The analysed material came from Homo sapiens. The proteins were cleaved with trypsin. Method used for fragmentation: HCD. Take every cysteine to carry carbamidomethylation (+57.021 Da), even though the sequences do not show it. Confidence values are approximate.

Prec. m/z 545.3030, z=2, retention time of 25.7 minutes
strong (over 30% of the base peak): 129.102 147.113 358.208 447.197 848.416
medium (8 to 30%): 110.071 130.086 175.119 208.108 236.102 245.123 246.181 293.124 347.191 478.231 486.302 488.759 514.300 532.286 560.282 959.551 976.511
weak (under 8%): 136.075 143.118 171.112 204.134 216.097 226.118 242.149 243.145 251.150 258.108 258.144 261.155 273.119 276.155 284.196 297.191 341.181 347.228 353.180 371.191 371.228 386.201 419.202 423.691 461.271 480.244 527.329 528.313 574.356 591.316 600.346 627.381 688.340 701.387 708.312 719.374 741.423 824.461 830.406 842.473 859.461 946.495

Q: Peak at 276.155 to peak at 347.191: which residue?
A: The match is alanine (A): gap 71.036, residue mass 71.037.

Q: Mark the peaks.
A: 147.113 y1, 276.155 y2, 347.191 y3, 478.231 y4, 591.316 y5, 719.374 y6, 848.416 y7, 976.511 y8, 488.759 y8(2+), 371.228 b3, 129.102 y1-H2O, 130.086 y1-NH3, 258.144 y2-H2O, 830.406 y7-H2O, 480.244 y8-NH3(2+), 353.180 int(EQL-H2O), 371.191 int(EQL), 386.201 int(KEQ)

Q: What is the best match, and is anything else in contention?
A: IKEQLMAEK
Match probability: 0.99

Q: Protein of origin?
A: Zinc finger protein 362 (ZNF362, Q5T0B9), residues 44 to 52.